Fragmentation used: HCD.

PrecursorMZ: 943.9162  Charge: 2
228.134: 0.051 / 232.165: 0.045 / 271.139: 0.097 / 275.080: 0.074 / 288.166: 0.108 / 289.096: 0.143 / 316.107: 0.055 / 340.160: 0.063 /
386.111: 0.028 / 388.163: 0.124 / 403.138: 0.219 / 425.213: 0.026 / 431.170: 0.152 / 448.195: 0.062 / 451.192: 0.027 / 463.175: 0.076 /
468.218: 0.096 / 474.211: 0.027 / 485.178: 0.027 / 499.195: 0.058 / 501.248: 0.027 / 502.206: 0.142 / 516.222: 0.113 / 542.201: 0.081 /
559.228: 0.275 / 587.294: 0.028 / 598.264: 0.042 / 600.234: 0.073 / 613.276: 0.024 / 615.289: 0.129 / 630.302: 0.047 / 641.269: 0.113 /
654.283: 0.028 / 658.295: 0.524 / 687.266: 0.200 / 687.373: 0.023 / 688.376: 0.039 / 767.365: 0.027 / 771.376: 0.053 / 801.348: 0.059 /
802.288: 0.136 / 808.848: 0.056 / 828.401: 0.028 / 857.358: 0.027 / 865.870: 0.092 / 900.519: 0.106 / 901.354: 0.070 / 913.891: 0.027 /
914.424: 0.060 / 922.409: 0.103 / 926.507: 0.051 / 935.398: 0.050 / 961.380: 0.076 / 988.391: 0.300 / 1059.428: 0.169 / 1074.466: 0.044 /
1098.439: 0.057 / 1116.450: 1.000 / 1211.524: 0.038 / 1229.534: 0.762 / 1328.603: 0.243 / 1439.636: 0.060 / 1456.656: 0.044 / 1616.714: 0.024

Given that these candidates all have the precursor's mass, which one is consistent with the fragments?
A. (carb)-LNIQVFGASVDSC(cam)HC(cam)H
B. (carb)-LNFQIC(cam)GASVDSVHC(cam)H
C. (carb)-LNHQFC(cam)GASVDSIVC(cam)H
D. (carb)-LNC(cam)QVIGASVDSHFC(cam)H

The answer is D, (carb)-LNC(cam)QVIGASVDSHFC(cam)H.

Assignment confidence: secure
Matched peaks:
y2 316.107
y3 463.175
y4 600.234
y5 687.266
y6 802.288
y7 901.354
y8 988.391
y9 1059.428
y10 1116.450
y11 1229.534
y12 1328.603
y13 1456.656
y14++ 808.848
y15++ 865.870
b2 271.139
b3 431.170
b4 559.228
b5 658.295
b6 771.376
b7 828.401
y10-H2O 1098.439
y11-H2O 1211.524
y13-NH3 1439.636
y15-NH3++ 857.358
b4-NH3 542.201
b5-NH3 641.269
a5 630.302
precursor-NH3++ 935.398
int QV 228.134
int NC(cam) 275.080
int C(cam)Q 289.096
int C(cam)QV 388.163
int NC(cam)Q 403.138
int C(cam)QVI 501.248
int NC(cam)QV 502.206